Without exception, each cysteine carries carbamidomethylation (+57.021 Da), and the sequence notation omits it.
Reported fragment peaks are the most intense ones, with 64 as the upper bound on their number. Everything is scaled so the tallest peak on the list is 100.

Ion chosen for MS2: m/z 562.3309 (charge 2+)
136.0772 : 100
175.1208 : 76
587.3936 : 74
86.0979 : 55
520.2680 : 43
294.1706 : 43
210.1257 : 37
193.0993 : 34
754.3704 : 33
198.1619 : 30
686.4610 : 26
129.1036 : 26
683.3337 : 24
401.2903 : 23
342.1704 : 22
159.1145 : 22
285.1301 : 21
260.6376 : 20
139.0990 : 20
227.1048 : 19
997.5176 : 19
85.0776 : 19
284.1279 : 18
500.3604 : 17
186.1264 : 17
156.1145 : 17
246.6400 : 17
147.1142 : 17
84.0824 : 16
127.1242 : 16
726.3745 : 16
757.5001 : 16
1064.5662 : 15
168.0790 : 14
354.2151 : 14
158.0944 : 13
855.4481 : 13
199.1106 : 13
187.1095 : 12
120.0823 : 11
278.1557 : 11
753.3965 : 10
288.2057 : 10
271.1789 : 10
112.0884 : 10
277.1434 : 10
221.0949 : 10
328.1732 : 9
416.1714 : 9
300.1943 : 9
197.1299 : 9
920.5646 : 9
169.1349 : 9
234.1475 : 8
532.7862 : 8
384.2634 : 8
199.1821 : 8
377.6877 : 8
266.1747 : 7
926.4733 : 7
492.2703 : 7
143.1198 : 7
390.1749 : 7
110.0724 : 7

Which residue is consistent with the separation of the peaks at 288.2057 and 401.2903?
The two peaks differ by 113.0846; this matches leucine or isoleucine (L/I), residue mass 113.0841.

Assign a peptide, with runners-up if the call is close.
(ac)-IFSFVSLIR
Match probability: 0.98

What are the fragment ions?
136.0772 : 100 ?
175.1208 : 76 y1
587.3936 : 74 y5
86.0979 : 55 imm. L/I
520.2680 : 43 ?
294.1706 : 43 ?
210.1257 : 37 ?
193.0993 : 34 ?
754.3704 : 33 ?
198.1619 : 30 ?
686.4610 : 26 ?
129.1036 : 26 ?
683.3337 : 24 ?
401.2903 : 23 y3
342.1704 : 22 ?
159.1145 : 22 ?
285.1301 : 21 ?
260.6376 : 20 ?
139.0990 : 20 ?
227.1048 : 19 ?
997.5176 : 19 ?
85.0776 : 19 ?
284.1279 : 18 ?
500.3604 : 17 ?
186.1264 : 17 ?
156.1145 : 17 ?
246.6400 : 17 ?
147.1142 : 17 ?
84.0824 : 16 ?
127.1242 : 16 ?
726.3745 : 16 ?
757.5001 : 16 ?
1064.5662 : 15 ?
168.0790 : 14 ?
354.2151 : 14 ?
158.0944 : 13 y1-NH3
855.4481 : 13 ?
199.1106 : 13 ?
187.1095 : 12 ?
120.0823 : 11 imm. F
278.1557 : 11 ?
753.3965 : 10 ?
288.2057 : 10 y2
271.1789 : 10 y2-NH3
112.0884 : 10 imm. R-NH3
277.1434 : 10 ?
221.0949 : 10 ?
328.1732 : 9 ?
416.1714 : 9 ?
300.1943 : 9 VSL internal
197.1299 : 9 ?
920.5646 : 9 ?
169.1349 : 9 ?
234.1475 : 8 ?
532.7862 : 8 ?
384.2634 : 8 y3-NH3
199.1821 : 8 ?
377.6877 : 8 ?
266.1747 : 7 ?
926.4733 : 7 ?
492.2703 : 7 ?
143.1198 : 7 ?
390.1749 : 7 ?
110.0724 : 7 ?

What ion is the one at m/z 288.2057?
The signal at m/z 288.2057 corresponds to y2, namely the last 2 residues (IR), charge 1+.

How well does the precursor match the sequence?
Computed m/z 562.3291, giving +3.1 ppm error.

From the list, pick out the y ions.
y1, y2, y3 and y5.